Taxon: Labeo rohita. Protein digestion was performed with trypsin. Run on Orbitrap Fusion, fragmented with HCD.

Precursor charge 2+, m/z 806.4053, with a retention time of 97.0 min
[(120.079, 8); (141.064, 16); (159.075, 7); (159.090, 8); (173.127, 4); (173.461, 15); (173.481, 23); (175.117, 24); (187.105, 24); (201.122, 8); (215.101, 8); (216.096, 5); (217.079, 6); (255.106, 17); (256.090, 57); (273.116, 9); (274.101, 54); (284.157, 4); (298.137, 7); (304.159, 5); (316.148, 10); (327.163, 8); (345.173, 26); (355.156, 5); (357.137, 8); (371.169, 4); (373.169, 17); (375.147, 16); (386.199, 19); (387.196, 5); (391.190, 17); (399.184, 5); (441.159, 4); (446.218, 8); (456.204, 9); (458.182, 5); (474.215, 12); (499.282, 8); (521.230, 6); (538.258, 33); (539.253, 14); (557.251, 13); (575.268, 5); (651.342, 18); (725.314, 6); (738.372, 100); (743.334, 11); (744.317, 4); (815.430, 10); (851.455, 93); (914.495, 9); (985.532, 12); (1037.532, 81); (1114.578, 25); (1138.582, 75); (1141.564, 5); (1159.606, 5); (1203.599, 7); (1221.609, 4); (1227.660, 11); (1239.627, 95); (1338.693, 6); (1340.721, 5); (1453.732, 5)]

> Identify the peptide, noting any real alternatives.
- GTDVTTWISIFSER	near certain, 99%

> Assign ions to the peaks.
imm(F) (120.079), b2-H2O (141.064), b2 (159.075), imm(W) (159.090), int VT-CO (173.127), y1 (175.117), int DV-CO (187.105), int VT (201.122), int DV (215.101), int TD (217.079), b3-H2O (256.090), b3 (274.101), int TDV-H2O (298.137), y2 (304.159), int TDV (316.148), a4 (345.173), b4-H2O (355.156), b4 (373.169), y3 (391.190), a5 (446.218), b5-H2O (456.204), b5 (474.215), y4-NH3 (521.230), y4 (538.258), b6-H2O (557.251), b6 (575.268), y5 (651.342), y6 (738.372), b7-H2O (743.334), y7 (851.455), y8 (1037.532), y9 (1138.582), b11-H2O (1203.599), b11 (1221.609), y10 (1239.627), y11 (1338.693), y12 (1453.732)